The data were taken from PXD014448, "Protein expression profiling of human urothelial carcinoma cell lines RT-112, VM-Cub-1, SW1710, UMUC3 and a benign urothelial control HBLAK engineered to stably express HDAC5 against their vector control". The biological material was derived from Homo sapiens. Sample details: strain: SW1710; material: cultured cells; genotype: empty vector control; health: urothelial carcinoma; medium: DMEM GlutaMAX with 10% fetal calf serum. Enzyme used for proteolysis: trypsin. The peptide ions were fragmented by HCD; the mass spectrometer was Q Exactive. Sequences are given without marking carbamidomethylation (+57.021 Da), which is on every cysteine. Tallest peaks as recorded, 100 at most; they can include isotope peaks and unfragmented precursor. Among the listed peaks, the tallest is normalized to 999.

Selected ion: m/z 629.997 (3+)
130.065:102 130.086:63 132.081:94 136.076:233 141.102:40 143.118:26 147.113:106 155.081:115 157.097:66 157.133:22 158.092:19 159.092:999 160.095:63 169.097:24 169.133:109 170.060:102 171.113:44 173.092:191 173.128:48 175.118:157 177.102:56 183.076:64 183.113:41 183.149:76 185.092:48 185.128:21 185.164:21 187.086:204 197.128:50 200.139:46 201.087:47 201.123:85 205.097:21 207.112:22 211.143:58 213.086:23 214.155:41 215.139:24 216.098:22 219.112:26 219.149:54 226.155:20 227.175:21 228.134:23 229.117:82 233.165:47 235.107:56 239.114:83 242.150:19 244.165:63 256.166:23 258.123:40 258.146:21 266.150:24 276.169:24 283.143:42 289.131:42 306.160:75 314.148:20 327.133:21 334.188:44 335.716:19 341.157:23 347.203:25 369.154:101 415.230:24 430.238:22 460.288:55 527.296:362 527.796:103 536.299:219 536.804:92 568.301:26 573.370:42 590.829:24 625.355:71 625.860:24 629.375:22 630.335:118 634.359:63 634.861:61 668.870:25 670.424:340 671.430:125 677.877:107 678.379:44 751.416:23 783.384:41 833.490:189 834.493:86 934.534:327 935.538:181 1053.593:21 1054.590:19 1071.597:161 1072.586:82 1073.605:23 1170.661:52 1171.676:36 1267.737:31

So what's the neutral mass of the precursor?
Mass (neutral) 1886.969 Da, computed as (m/z − 1.00728) × 3.

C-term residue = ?
Arginine, i.e. R.

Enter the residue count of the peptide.
It contains 16 residues.

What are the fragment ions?
- 136.08: Imm-Y
- 157.10: internal-SP-CO
- 157.13: internal-LA-CO
- 158.09: y1-NH3
- 159.09: Imm-W
- 160.10: Imm-W M+1
- 169.13: internal-PV-CO
- 173.09: a2
- 175.12: y1
- 183.08: b2-H2O
- 183.15: internal-PL-CO
- 185.09: internal-SP
- 185.13: internal-LA
- 197.13: internal-PV
- 201.09: b2
- 207.11: internal-FS-CO
- 211.14: internal-PL
- 227.18: internal-LL
- 235.11: internal-FS
- 239.11: internal-HT
- 258.12: internal-AW
- 276.17: y2
- 334.19: internal-PVH
- 335.72: y6(2+)
- 347.20: y3
- 369.15: b3-H2O
- 460.29: y4
- 527.30: y9-H2O(2+)
- 527.80: y9-H2O(2+) M+1
- 536.30: y9(2+)
- 536.80: y9(2+) M+1
- 573.37: y5
- 625.36: y11-H2O(2+)
- 625.86: y11-H2O(2+) M+1
- 634.36: y11(2+)
- 634.86: y11(2+) M+1
- 668.87: y12-H2O(2+)
- 670.42: y6
- 671.43: y6 M+1
- 677.88: y12(2+)
- 678.38: y12(2+) M+1
- 751.42: y13(2+)
- 833.49: y7
- 834.49: y7 M+1
- 934.53: y8
- 935.54: y8 M+1
- 1053.59: y9-H2O
- 1054.59: y9-H2O M+1
- 1071.60: y9
- 1170.66: y10

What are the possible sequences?
EAWFSPVHTYPLLATR, probability 0.99